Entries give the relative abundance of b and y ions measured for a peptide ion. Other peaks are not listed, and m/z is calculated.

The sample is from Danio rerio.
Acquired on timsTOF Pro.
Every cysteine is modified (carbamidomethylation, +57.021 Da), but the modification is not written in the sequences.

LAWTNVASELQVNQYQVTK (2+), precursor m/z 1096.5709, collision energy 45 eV
248.160	13	y_2
347.229	90	y_3
371.208	40	b_3
472.255	73	b_4
475.287	66	y_4
586.298	16	b_5
638.351	40	y_5
685.367	70	b_6
756.404	100	b_7
766.409	24	y_6
843.436	67	b_8
880.452	64	y_7
972.479	33	b_9
979.521	16	y_8
1107.579	51	y_9
1213.621	55	b_11
1220.663	31	y_10
1312.690	13	b_12
1436.738	48	y_12
1507.775	72	y_13

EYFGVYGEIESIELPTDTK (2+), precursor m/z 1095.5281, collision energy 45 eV
293.113	77	b_2
363.187	27	y_3
464.235	22	y_4
497.203	34	b_4
561.288	56	y_5
596.271	64	b_5
674.372	100	y_6
759.335	12	b_6
803.415	27	y_7
816.356	13	b_7
916.499	41	y_8
945.399	35	b_8
1003.531	33	y_9
1058.483	10	b_9
1132.573	40	y_10
1187.526	10	b_10
1274.558	76	b_11
1431.721	33	y_13

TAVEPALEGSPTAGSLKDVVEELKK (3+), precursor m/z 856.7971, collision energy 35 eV
272.160	36	b_3
401.203	75	b_4
517.334	74	y_4
569.293	19	b_6
646.377	46	y_5
682.377	100	b_7
807.459	72	y_15++
868.441	28	b_9
879.486	14	y_17++
912.473	68	b_19++
944.007	47	y_18++
1000.549	82	y_19++
1036.068	53	y_20++
1084.594	50	y_21++
1147.592	51	b_23++
1149.115	31	y_22++
1198.650	18	y_23++

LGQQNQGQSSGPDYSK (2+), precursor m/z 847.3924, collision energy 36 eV
397.208	88	y_3
512.235	37	y_4
541.273	75	b_5
609.288	93	y_5
666.309	82	y_6
669.331	90	b_6
726.353	100	b_7
753.341	73	y_7
840.373	60	y_8
941.444	30	b_9
968.432	35	y_9
1025.453	50	y_10
1028.476	35	b_10
1085.497	43	b_11
1267.555	15	y_12
1395.614	32	y_13

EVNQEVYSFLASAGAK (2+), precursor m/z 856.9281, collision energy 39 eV
229.118	21	b_2
343.161	11	b_3
346.208	28	y_4
433.241	29	y_5
471.220	16	b_4
504.278	43	y_6
600.262	43	b_5
617.362	100	y_7
699.331	43	b_6
764.430	48	y_8
851.462	54	y_9
949.426	35	b_8
1014.525	42	y_10
1113.594	10	y_11
1242.636	26	y_12
1484.738	11	y_14

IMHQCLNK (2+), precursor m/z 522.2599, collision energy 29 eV
261.156	68	y_2
374.240	39	y_3
382.191	71	b_3
510.249	58	b_4
534.270	99	y_4
662.329	85	y_5
670.280	100	b_5
783.364	25	b_6
799.388	42	y_6
897.407	11	b_7
930.428	29	y_7

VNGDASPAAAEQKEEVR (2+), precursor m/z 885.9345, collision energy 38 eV
214.119	53	b_2
386.167	72	b_4
403.230	100	y_3
457.204	56	b_5
532.273	74	y_4
544.236	47	b_6
660.367	23	y_5
712.326	86	b_8
783.363	53	b_9
788.426	58	y_6
854.400	70	b_10
917.469	21	y_7
983.443	21	b_11
988.506	42	y_8
1059.543	28	y_9
1227.633	23	y_11
1239.596	63	b_13

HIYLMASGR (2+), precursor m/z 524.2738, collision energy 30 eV
390.210	23	y_4
414.214	87	b_3
521.250	38	y_5
634.334	77	y_6
797.397	100	y_7
910.482	59	y_8

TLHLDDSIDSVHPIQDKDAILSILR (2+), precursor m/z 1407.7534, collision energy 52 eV
352.198	100	b_3
488.319	41	y_4
695.336	21	b_6
785.524	15	y_7
900.551	20	y_8
1028.646	31	y_9
1481.869	30	y_13